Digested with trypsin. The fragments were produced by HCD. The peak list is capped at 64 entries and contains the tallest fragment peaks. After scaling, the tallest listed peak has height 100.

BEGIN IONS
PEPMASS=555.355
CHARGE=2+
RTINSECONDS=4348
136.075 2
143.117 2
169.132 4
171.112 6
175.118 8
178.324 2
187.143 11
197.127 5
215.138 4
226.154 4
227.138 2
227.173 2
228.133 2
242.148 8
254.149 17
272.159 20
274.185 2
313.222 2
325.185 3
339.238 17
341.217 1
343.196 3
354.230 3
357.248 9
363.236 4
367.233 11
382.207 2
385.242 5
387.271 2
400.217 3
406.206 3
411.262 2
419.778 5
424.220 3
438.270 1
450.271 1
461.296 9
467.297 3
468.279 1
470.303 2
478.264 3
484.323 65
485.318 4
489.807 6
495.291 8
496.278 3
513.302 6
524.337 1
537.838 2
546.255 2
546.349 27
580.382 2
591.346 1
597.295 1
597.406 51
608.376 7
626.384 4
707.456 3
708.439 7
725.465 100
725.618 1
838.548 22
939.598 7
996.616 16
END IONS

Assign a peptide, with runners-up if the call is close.
- LGTIQLPIVR, 0.99

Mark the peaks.
143.12 = a2, 171.11 = b2, 175.12 = y1, 187.14 = internal TI-CO, 197.13 = internal TI-H2O, 215.14 = internal TI, 242.15 = internal IQ, 254.15 = b3-H2O, 272.16 = b3, 274.19 = y2, 325.19 = internal TIQ-H2O, 343.20 = internal TIQ, 357.25 = a4, 363.24 = y6^2, 367.23 = b4-H2O, 385.24 = b4, 387.27 = y3, 400.22 = internal GTIQ, 411.26 = y7-NH3^2, 419.78 = y7^2, 461.30 = y8-H2O^2, 467.30 = y4-NH3, 470.30 = y8^2, 484.32 = y4, 489.81 = y9-H2O^2, 495.29 = b5-H2O, 496.28 = b5-NH3, 513.30 = b5, 546.35 = precursor-H2O^2, 580.38 = y5-NH3, 597.41 = y5, 608.38 = b6-H2O, 626.38 = b6, 708.44 = y6-NH3, 725.47 = y6, 838.55 = y7, 939.60 = y8, 996.62 = y9

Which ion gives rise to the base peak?
At m/z 725.465: y6, corresponding to the last 6 residues (QLPIVR), charge 1+.

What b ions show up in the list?
b2, b3, b4, b5 and b6.